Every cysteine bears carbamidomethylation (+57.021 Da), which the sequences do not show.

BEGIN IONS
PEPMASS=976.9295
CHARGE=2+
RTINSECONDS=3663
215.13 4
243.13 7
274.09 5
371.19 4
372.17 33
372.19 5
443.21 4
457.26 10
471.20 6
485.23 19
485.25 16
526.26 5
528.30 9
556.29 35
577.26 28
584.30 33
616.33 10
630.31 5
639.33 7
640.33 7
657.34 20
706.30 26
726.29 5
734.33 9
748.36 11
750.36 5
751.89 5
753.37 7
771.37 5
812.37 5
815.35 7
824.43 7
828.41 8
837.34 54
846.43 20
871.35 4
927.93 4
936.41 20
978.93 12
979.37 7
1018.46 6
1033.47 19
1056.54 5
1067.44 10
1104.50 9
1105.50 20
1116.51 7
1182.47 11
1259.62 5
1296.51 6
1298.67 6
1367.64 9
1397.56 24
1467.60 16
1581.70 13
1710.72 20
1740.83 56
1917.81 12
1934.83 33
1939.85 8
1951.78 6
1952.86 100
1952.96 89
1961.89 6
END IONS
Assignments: 577.26 (y5) | 706.30 (y6) | 837.34 (y7) | 936.41 (y8) | 1067.44 (y9) | 1182.47 (y10) | 1296.51 (y11) | 1397.56 (y12) | 1581.70 (y14) | 1710.72 (y15) | 243.13 (b2) | 372.17 (b3) | 485.25 (b4) | 556.29 (b5) | 657.34 (b6) | 771.37 (b7) | 1116.51 (b10) | 726.29 (y13-NH3(2+)) | 639.33 (b6-H2O) | 753.37 (b7-H2O) | 215.13 (a2) | 457.26 (a4) | 528.30 (a5) | 443.21 (internal EELA)
Peptide: LEELATNDMVMEEADSR (near certain)
Modifications: none
Molecular formula: C78H129N21O33S2
Matched intensity: 39%
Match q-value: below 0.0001
Protein match: ZP domain-containing protein (LOC116066630, A0A8C9YCV3)
Measured neutral mass: 1951.844 Da

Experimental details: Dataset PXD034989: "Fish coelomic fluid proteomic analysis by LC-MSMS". Cleavage enzyme: trypsin. Acquisition instrument: timsTOF Pro.